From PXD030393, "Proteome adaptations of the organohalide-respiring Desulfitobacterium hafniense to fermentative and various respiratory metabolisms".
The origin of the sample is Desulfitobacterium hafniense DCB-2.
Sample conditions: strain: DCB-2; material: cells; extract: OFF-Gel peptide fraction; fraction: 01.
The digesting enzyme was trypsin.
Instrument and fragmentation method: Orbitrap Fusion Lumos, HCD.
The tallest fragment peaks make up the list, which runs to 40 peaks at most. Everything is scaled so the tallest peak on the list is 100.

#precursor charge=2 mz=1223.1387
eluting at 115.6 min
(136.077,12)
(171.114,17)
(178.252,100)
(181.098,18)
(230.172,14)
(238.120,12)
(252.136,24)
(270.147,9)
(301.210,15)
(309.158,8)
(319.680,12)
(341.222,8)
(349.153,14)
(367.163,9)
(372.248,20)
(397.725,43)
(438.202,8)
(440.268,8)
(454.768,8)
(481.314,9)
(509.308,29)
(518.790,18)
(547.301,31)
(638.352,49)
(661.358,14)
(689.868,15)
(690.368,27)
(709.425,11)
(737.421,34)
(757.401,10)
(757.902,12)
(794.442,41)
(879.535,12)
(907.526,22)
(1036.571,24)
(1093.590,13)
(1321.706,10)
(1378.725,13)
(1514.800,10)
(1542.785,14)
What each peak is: 301.210 [b1], 372.248 [b2], 509.308 [b3], 638.352 [b4], 737.421 [b5], 794.442 [b6], 907.526 [b7], 1036.571 [b8], 1093.590 [b9], 1321.706 [b11], 661.358 [b11^2], 1378.725 [b12], 689.868 [b12^2], 481.314 [a3], 709.425 [a5], 879.535 [a7], 171.114 [internal GI], 252.136 [internal PTA-H2O], 270.147 [internal PTA], 136.077 [immonium Y], 230.172 [cleaved tag]
Possible identities:
- [TMT6plex]-AAHEVGIEGLDGYLEGPTAVAF, confident, 99%
Theoretical neutral mass: 2444.2426 Da; Error: +8.3 ppm; Matched intensity: 52%; Cleavages seen: 11 of 21; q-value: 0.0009; Protein: Large ribosomal subunit protein uL10 (rplJ, B8G1V2); Location: 62-83; Species: Desulfitobacterium hafniense; Termini: one end was not made by the enzyme; Stretches of unproven order: L10-D11, Y13-F22